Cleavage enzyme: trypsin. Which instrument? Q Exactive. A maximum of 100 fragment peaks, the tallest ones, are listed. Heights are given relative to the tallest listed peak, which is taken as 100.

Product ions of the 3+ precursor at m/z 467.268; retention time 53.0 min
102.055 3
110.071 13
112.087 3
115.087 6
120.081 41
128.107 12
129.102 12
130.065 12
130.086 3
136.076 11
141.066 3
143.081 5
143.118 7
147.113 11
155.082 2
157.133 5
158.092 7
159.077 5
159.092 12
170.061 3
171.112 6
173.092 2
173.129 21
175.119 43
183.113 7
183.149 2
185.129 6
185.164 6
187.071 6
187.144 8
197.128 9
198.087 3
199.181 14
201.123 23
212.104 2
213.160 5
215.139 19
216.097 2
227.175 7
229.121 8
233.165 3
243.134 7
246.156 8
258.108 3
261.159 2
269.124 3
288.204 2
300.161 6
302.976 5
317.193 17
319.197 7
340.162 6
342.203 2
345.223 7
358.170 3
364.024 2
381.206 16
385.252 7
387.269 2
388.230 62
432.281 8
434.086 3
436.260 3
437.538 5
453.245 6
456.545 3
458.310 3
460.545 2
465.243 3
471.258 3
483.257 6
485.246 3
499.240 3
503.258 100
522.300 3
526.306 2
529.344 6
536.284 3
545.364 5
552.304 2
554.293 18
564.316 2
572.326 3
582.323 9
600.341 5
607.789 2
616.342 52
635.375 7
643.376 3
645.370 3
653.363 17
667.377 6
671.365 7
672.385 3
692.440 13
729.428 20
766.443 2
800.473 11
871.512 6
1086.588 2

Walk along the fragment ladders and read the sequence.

Precursor m/z 467.268, charge 3+, neutral mass 1398.782 Da.

y ions read from the C-terminal end; the starting point is water plus a proton (19.018):
y1 175.119: +156.101 = R
y2 246.156: +71.037 = A
y3 317.193: +71.037 = A
y4 388.230: +71.037 = A
y5 503.258: +115.028 = D
y6 616.342: +113.084 = L/I
y7 729.428: +113.086 = L/I
y8 800.473: +71.045 = A
y9 871.512: +71.039 = A
y 1086.588: +215.076 = a gap, perhaps N + T, or Q + S
Subtracting the last y ion from MH+: 313.20 = a gap of unknown composition

b ladder, read from the N-terminal end, beginning with a proton (1.007):
b2 201.123: +200.116 = a gap, perhaps L/I + S, or T + V
b 600.341: +399.218 = a gap of unknown composition
b 671.365: +71.024 = A

The complement of y 1086.588 lies 113.09 from b 201.123: L/I

Reading, N- to C-terminus: (200.116 Da)L(215.076 Da)AALLDAAAR (unresolved stretches are given as masses). Leu and Ile weigh the same, so both are written L.

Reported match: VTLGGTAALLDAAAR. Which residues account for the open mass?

- VT: calculated 200.116, observed 200.116
- GGT: calculated 215.091, observed 215.076
Its calculated mass is 1398.783 Da, and the precursor gives 1398.782.

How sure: firm
Labelled peaks:
ion	m/z
y1	175.119
y2	246.156
y3	317.193
y4	388.230
y5	503.258
y6	616.342
y7	729.428
y8	800.473
y9	871.512
y9++	436.260
y12	1086.588
b2	201.123
b7	600.341
b8	671.365
y1-NH3	158.092
y5-H2O	485.246
b2-H2O	183.113
b7-H2O	582.323
b8-H2O	653.363
b9-H2O	766.443
a2	173.129
a8	643.376
internal AA-CO	115.087
internal GT-H2O	141.066
internal AA	143.081
internal LG-CO	143.118
internal TA-H2O	155.082
internal AL-CO	157.133
internal GT	159.077
internal LG	171.112
internal TA	173.092
internal AL	185.129
internal DA	187.071
internal TL-CO	187.144
internal TL-H2O	197.128
internal GGT-H2O	198.087
internal LL-CO	199.181
internal TL	215.139
internal GGT	216.097
internal LL	227.175
internal DAA	258.108
internal LLD	342.203
R-NH3 immonium	112.087